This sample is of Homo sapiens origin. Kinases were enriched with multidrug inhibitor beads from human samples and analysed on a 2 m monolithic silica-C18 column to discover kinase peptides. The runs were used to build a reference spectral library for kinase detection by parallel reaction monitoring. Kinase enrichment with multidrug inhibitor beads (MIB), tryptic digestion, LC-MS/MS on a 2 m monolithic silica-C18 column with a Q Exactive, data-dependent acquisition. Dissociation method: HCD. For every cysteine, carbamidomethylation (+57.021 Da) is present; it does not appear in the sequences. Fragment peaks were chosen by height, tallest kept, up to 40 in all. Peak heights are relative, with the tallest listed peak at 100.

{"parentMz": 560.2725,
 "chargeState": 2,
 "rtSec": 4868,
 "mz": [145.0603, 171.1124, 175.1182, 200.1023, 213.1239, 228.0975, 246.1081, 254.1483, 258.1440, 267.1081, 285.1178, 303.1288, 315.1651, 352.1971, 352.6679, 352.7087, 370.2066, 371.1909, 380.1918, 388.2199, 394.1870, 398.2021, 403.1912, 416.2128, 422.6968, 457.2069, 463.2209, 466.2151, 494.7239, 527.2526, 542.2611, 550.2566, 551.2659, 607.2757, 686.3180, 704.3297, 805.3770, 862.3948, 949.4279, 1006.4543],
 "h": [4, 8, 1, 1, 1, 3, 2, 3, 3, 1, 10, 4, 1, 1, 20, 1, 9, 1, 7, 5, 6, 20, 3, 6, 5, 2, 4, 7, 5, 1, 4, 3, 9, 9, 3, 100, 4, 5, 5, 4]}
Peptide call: LGSGTPGSGSGSR
Conf.: high, 99%
Modifications: none | Formula: C43H74N16O19 | Precursor error: -1.0 ppm | Share of listed intensity explained: 85% | Bonds covered: 9 of 12 | Species: Homo sapiens | Order not shown by the fragments: G9-S12
Fragment matches: y1 175.12, y5 463.22, y6 550.26, y7 607.28, y8 704.33, y8^2 352.67, y9 805.38, y9^2 403.19, y10 862.39, y11 949.43, y12 1006.45, b2 171.11, b3 258.14, b4 315.17, b5 416.21, y8-H2O 686.32, y9-H2O^2 394.19, y10-H2O^2 422.70, y11-H2O^2 466.22, y12-H2O^2 494.72, b5-H2O 398.20, a5 388.22, parent-H2O^2 551.27, internal GS 145.06, internal SGT-H2O 228.10, internal SGT 246.11, internal GSGT 303.13